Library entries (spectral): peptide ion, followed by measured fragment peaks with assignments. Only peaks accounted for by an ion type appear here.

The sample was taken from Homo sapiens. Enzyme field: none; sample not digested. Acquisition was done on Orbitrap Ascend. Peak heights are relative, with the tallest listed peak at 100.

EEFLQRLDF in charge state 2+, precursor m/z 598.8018
120.081 : 100 immonium F, 166.086 : 14 y1+, 231.098 : 11 a2+,
241.082 : 15 b2-H2O+, 259.093 : 9 b2+, 388.150 : 8 b3-H2O+,
550.299 : 10 y4+, 660.346 : 32 y5-H2O+, 678.359 : 36 y5+,
791.440 : 27 y6+, 938.515 : 20 y7+, 1013.512 : 9 b8-H2O+
P(correct): 99%

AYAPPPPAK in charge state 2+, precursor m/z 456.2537
129.102 : 7 y1-H2O+, 130.087 : 1 y1-NH3+, 136.076 : 23 immonium Y,
141.102 : 6 int. AP-CO, 147.113 : 1 y1+, 167.119 : 1 int. PP-CO,
169.097 : 2 int. AP, 195.113 : 2 int. PP, 207.113 : 66 a2+,
235.108 : 19 b2+, 255.158 : 2 y5++, 306.145 : 3 b3+,
315.203 : 5 y3+, 339.202 : 3 y7++, 394.247 : 2 y4-H2O+,
412.256 : 26 y4+, 460.255 : 3 int. PPPPA, 509.309 : 50 y5+,
606.362 : 100 y6+, 677.398 : 24 y7+
P(correct): 99%